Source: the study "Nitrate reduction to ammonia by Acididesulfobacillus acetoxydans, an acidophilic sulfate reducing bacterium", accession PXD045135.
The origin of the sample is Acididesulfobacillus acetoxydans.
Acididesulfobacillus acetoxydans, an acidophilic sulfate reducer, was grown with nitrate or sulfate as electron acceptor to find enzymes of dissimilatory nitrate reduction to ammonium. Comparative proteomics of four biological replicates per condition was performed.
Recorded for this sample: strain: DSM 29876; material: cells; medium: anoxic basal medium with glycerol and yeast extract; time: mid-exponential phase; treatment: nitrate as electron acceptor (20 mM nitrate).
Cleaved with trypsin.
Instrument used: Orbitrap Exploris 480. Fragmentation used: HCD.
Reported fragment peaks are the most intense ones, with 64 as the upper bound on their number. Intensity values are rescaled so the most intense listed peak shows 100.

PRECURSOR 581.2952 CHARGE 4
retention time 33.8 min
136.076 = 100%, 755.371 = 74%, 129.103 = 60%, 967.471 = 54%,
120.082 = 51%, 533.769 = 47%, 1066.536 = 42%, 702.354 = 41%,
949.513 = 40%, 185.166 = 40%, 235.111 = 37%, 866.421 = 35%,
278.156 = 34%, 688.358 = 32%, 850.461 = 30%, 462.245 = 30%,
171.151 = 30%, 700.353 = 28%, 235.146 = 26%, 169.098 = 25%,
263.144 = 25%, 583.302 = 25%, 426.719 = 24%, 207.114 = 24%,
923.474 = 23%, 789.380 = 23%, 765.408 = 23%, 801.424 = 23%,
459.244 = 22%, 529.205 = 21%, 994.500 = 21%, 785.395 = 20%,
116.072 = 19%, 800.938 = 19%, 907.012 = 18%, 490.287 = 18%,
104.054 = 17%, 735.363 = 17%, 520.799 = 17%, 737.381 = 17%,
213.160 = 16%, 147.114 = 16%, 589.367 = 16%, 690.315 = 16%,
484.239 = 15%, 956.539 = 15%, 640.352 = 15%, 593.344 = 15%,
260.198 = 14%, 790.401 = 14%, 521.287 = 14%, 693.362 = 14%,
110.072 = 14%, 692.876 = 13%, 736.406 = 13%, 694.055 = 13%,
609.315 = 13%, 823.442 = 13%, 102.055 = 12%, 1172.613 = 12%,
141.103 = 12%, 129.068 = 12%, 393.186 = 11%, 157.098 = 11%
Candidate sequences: {"LIHEFDPAAYVVTMDVKDMK": "99%"}
PTMs: none; Calculated mass: 2321.1436 Da; Precursor mass error: +3.5 ppm; Cleavages seen: 14 of 19; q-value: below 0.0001; Source protein: Uncharacterized protein conserved in bacteria (DUF2179) (DEACI_4152, A0A8S0WAC4); Organism: Acididesulfobacillus acetoxydans; Measured neutral mass: 2321.152 Da
Peak annotations:
102.055  Imm-E
104.054  Imm-M
110.072  Imm-H
120.082  Imm-F
129.103  y1-H2O
136.076  Imm-Y
141.103  int PA-CO
147.114  y1
169.098  int PA
207.114  int AY-CO
235.111  int AY
278.156  y2
393.186  y3
426.719  b7++
462.245  b8++
484.239  y8++
521.287  y4
529.205  int HEFD
533.769  y9++
583.302  y10++
640.352  b5
700.353  y12++
735.363  y6
737.381  b6-H2O
755.371  b6
785.395  b14-H2O++
866.421  y7
923.474  b8
967.471  y8
994.500  b9
1066.536  y9